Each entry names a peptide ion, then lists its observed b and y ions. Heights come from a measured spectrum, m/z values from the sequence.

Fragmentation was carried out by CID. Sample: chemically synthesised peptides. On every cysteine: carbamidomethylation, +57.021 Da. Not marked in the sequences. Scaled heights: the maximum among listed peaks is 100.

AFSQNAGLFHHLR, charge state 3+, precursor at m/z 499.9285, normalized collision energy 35
(219.113 : 6) (b2)
(440.251 : 3) (y7++)
(475.770 : 4) (y8++)
(532.791 : 10) (y9++)
(596.820 : 7) (y10++)
(640.336 : 100) (y11++)
(713.871 : 2) (y12++)

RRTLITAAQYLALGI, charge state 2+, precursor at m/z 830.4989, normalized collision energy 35
(302.207 : 2) (y3)
(313.210 : 2) (b2)
(414.257 : 1) (b3)
(442.277 : 3) (b8++)
(486.329 : 1) (y5)
(506.307 : 15) (b9++)
(527.341 : 3) (b4)
(587.838 : 26) (b10++)
(640.425 : 4) (b5)
(644.380 : 32) (b11++)
(649.392 : 4) (y6)
(679.899 : 100) (b12++)
(736.441 : 30) (b13++)
(741.473 : 4) (b6)
(752.448 : 9) (y14++)
(764.952 : 55) (b14++)
(777.451 : 4) (y7)
(812.510 : 64) (b7)
(883.547 : 3) (b8)
(1011.606 : 5) (b9)
(1174.669 : 2) (b10)
(1287.753 : 2) (b11)
(1358.790 : 3) (b12)
(1503.889 : 2) (y14)

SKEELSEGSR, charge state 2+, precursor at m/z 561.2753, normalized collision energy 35
(175.119 : 3) (y1)
(216.134 : 19) (b2)
(319.172 : 12) (y3)
(345.177 : 14) (b3)
(389.190 : 2) (y7++)
(430.703 : 3) (b8++)
(448.215 : 11) (y4)
(474.219 : 11) (b4)
(517.759 : 11) (y9++)
(535.247 : 38) (y5)
(587.304 : 12) (b5)
(648.331 : 32) (y6)
(674.336 : 6) (b6)
(777.374 : 46) (y7)
(803.378 : 6) (b7)
(860.400 : 2) (b8)
(906.416 : 100) (y8)
(947.432 : 3) (b9)

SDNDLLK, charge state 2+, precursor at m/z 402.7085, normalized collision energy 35
(147.113 : 22) (y1)
(203.066 : 33) (b2)
(260.197 : 14) (y2)
(301.679 : 2) (y5++)
(359.193 : 1) (y6++)
(373.281 : 7) (y3)
(432.136 : 6) (b4)
(488.308 : 10) (y4)
(545.220 : 6) (b5)
(602.351 : 100) (y5)
(658.304 : 16) (b6)
(717.378 : 12) (y6)

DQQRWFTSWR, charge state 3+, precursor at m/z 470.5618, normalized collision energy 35
(244.093 : 25) (b2)
(264.630 : 9) (b4++)
(275.143 : 8) (y4++)
(348.677 : 14) (y5++)
(357.670 : 28) (b5++)
(361.198 : 6) (y2)
(372.151 : 3) (b3)
(431.204 : 69) (b6++)
(441.716 : 12) (y6++)
(448.230 : 33) (y3)
(481.728 : 12) (b7++)
(519.767 : 27) (y7++)
(525.244 : 3) (b8++)
(528.253 : 9) (b4)
(549.278 : 100) (y4)
(583.796 : 77) (y8++)
(696.346 : 23) (y5)
(714.332 : 12) (b5)
(861.400 : 5) (b6)
(882.426 : 3) (y6)

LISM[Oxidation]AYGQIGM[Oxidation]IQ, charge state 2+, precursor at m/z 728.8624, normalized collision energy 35
(260.160 : 18) (y2)
(314.207 : 3) (b3)
(407.196 : 5) (y3)
(461.243 : 6) (b4)
(464.217 : 55) (y4)
(532.280 : 15) (b5)
(577.301 : 54) (y5)
(695.343 : 62) (b6)
(705.360 : 9) (y6)
(752.365 : 6) (b7)
(762.381 : 81) (y7)
(880.423 : 50) (b8)
(925.445 : 25) (y8)
(993.507 : 100) (b9)
(996.482 : 23) (y9)
(1050.529 : 7) (b10)
(1143.517 : 7) (y10)
(1197.564 : 37) (b11)
(1230.549 : 3) (y11)
(1310.648 : 59) (b12)

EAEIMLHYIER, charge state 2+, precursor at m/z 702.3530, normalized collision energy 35
(304.162 : 6) (y2)
(330.130 : 18) (b3)
(359.188 : 4) (y5++)
(415.730 : 6) (y6++)
(417.246 : 12) (y3)
(443.214 : 8) (b4)
(481.250 : 16) (y7++)
(537.792 : 31) (y8++)
(574.254 : 13) (b5)
(580.309 : 56) (y4)
(602.313 : 25) (y9++)
(637.832 : 19) (y10++)
(687.338 : 11) (b6)
(717.368 : 100) (y5)
(824.397 : 20) (b7)
(830.452 : 77) (y6)
(961.492 : 88) (y7)
(987.460 : 10) (b8)
(1074.576 : 21) (y8)
(1100.544 : 8) (b9)
(1203.619 : 5) (y9)
(1229.587 : 10) (b10)

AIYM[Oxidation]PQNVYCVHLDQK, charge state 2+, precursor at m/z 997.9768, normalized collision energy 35
(348.192 : 7) (b3)
(390.198 : 5) (y3)
(495.227 : 13) (b4)
(503.282 : 8) (y4)
(640.341 : 25) (y5)
(720.339 : 3) (b6)
(739.410 : 8) (y6)
(750.867 : 44) (y12++)
(803.381 : 2) (b13++)
(824.385 : 30) (y13++)
(834.381 : 3) (b7)
(860.895 : 2) (b14++)
(899.440 : 20) (y7)
(905.916 : 52) (y14++)
(924.924 : 5) (b15++)
(933.450 : 28) (b8)
(962.458 : 10) (y15++)
(1062.504 : 48) (y8)
(1096.513 : 7) (b9)
(1161.572 : 13) (y9)
(1256.544 : 5) (b10)
(1275.615 : 20) (y10)
(1355.612 : 11) (b11)
(1403.674 : 2) (y11)
(1492.671 : 13) (b12)
(1500.726 : 100) (y12)
(1605.755 : 11) (b13)
(1647.762 : 2) (y13)
(1720.782 : 36) (b14)

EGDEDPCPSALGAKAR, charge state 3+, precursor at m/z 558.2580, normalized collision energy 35
(246.156 : 2) (y2)
(251.658 : 1) (y5++)
(308.200 : 1) (y6++)
(387.235 : 2) (y8++)
(431.141 : 2) (b4)
(435.761 : 32) (y9++)
(445.288 : 1) (y4)
(502.310 : 6) (y5)
(515.777 : 13) (y10++)
(546.168 : 30) (b5)
(564.303 : 100) (y11++)
(615.394 : 3) (y6)
(621.817 : 71) (y12++)
(686.431 : 11) (y7)
(714.309 : 1) (b14++)
(743.851 : 7) (y14++)
(772.362 : 2) (y15++)
(773.463 : 2) (y8)
(870.516 : 44) (y9)

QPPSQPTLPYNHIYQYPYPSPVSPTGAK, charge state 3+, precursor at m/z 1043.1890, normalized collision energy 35
(470.759 : 2) (y10++)
(473.272 : 2) (y5)
(560.304 : 3) (y6)
(600.817 : 6) (y12++)
(682.348 : 7) (y13++)
(737.378 : 2) (b13++)
(746.378 : 1) (y14++)
(756.425 : 7) (y8)
(843.457 : 2) (y9)
(882.939 : 2) (b15++)
(940.510 : 25) (y10)
(946.499 : 3) (b9)
(952.981 : 1) (y17++)
(964.471 : 12) (b16++)
(1010.002 : 2) (y18++)
(1094.529 : 3) (b18++)
(1103.573 : 4) (y11)
(1140.060 : 47) (y20++)
(1196.602 : 5) (y21++)
(1200.626 : 60) (y12)
(1247.126 : 2) (y22++)
(1295.652 : 100) (y23++)
(1363.689 : 11) (y13)
(1451.724 : 20) (y26++)
(1491.748 : 4) (y14)
(1654.811 : 7) (y15)

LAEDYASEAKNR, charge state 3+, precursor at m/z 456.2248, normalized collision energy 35
(185.128 : 8) (b2)
(244.651 : 1) (y4++)
(388.206 : 2) (y7++)
(469.738 : 4) (y8++)
(527.252 : 12) (y9++)
(592.261 : 100) (b5)
(627.291 : 19) (y11++)

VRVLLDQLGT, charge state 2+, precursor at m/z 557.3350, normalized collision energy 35
(256.177 : 6) (b2)
(355.245 : 6) (b3)
(412.753 : 6) (b7++)
(418.230 : 12) (y4)
(468.329 : 35) (b4)
(469.295 : 47) (b8++)
(497.806 : 100) (b9++)
(533.257 : 24) (y5)
(581.413 : 59) (b5)
(646.341 : 18) (y6)
(696.440 : 24) (b6)
(824.499 : 47) (b7)
(858.493 : 12) (y8)
(937.583 : 76) (b8)
(994.604 : 24) (b9)